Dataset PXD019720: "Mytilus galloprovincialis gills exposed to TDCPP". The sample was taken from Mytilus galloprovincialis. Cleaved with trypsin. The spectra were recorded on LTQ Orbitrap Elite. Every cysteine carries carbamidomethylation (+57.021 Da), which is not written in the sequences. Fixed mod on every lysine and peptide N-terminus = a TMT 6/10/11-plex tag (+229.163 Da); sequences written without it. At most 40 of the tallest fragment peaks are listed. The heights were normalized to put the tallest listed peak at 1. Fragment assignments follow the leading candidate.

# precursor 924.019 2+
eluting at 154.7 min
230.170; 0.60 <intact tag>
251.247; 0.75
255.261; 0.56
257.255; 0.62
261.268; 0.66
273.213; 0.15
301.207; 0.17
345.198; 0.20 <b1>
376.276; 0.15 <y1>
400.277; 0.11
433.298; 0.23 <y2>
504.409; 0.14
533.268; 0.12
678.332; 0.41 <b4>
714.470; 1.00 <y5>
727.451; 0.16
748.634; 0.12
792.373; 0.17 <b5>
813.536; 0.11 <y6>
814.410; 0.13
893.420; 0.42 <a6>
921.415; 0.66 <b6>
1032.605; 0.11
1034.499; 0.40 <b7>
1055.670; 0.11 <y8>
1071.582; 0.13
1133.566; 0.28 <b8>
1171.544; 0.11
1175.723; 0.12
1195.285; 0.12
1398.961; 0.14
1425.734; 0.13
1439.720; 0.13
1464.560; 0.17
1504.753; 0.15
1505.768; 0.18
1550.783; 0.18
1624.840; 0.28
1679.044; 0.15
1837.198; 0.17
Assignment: DFADNELVPIAGK
Posterior probability: 99%
Modified residues: only the fixed ones
Chemical formula: C78[13C]8H137N17[15N]2O25
Theoretical neutral mass: 1846.0242 Da
Intensity explained: 44%
Neutral mass: 1846.023 Da
Residues the ladder does not order: F2-D4, P9-A11